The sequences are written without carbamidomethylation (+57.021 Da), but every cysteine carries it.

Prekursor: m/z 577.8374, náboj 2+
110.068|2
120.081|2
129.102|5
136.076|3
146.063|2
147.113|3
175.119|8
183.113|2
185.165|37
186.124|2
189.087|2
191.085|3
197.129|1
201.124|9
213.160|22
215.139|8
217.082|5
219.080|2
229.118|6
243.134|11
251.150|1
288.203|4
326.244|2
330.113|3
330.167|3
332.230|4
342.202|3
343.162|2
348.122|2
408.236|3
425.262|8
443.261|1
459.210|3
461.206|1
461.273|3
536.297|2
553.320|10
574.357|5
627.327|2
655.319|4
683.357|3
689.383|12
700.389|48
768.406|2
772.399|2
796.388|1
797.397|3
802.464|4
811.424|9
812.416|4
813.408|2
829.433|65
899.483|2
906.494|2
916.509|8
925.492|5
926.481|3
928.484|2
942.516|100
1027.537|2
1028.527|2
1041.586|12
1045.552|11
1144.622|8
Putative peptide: LVIEFQHLR (99%)
Formula: C54H87N15O13; Precursor mass error: -0.5 ppm; Cleavages seen: 8 of 8; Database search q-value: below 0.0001; Order not fixed by the main ion series: none
Fragment assignments:
110.068|2 ?
120.081|2 imm(F)
129.102|5 ?
136.076|3 ?
146.063|2 ?
147.113|3 ?
175.119|8 y1
183.113|2 ?
185.165|37 a2
186.124|2 ?
189.087|2 ?
191.085|3 ?
197.129|1 ?
201.124|9 ?
213.160|22 b2
215.139|8 int. IE-CO
217.082|5 ?
219.080|2 ?
229.118|6 ?
243.134|11 int. IE
251.150|1 int. HL
288.203|4 y2
326.244|2 b3
330.113|3 ?
330.167|3 ?
332.230|4 ?
342.202|3 int. VIE
343.162|2 ?
348.122|2 ?
408.236|3 y3-NH3
425.262|8 y3
443.261|1 ?
459.210|3 ?
461.206|1 ?
461.273|3 ?
536.297|2 y4-NH3
553.320|10 y4
574.357|5 ?
627.327|2 ?
655.319|4 ?
683.357|3 y5-NH3
689.383|12 ?
700.389|48 y5
768.406|2 ?
772.399|2 ?
796.388|1 ?
797.397|3 ?
802.464|4 ?
811.424|9 y6-H2O
812.416|4 ?
813.408|2 ?
829.433|65 y6
899.483|2 ?
906.494|2 ?
916.509|8 ?
925.492|5 y7-NH3
926.481|3 ?
928.484|2 ?
942.516|100 y7
1027.537|2 ?
1028.527|2 ?
1041.586|12 y8
1045.552|11 ?
1144.622|8 ?

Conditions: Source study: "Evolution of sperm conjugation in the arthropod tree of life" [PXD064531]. Experimental condition: organism: Cuerna striata; material: spermatostyles (pooled from several males); extract: SDS-PAGE gel slice, in-gel tryptic digest; fraction: gel slice 3. Peptides were generated by digestion with trypsin. The data come from Orbitrap Fusion Lumos.